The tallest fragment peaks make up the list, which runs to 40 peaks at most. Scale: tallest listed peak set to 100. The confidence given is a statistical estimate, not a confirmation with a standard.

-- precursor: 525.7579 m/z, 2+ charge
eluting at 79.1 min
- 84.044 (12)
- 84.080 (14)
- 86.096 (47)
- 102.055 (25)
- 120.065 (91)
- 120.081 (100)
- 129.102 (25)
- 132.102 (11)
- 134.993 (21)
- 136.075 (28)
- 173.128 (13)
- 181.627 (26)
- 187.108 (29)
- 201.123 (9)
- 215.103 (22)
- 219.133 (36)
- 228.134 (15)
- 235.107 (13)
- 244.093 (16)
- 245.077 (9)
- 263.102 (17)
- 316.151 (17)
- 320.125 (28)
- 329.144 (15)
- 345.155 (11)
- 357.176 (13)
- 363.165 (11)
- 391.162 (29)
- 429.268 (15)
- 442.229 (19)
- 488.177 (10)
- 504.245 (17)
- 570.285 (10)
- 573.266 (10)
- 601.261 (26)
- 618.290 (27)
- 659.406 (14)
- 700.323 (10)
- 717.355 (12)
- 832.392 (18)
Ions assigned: {"120.065": "y1", "219.133": "y2", "263.102": "b2", "320.125": "b3", "391.162": "b4", "504.245": "b5", "618.290": "b6", "717.355": "b7", "832.392": "b8", "102.055": "y1-H2O", "201.123": "y2-H2O", "316.151": "y3-H2O", "601.261": "b6-NH3", "700.323": "b7-NH3", "235.107": "a2", "363.165": "a4", "187.108": "int. VD-CO", "215.103": "int. VD", "228.134": "int. LN", "244.093": "int. DGA", "329.144": "int. NVD", "357.176": "int. DGAL", "442.229": "int. LNVD", "86.096": "imm L/I", "120.081": "imm F"}
Match: FDGALNVDVT 99%
Theoretical neutral mass: 1049.5029 Da
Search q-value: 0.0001
Precursor neutral mass: 1049.501 Da

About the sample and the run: Species of origin: Arabidopsis thaliana. Conditions of this sample: genotype: DCS1 overexpression (YFP tag); treatment: immunoprecipitation bait DCS1 (YFP tag). Enzyme used for proteolysis: trypsin. Which instrument and fragmentation? Orbitrap Fusion and HCD.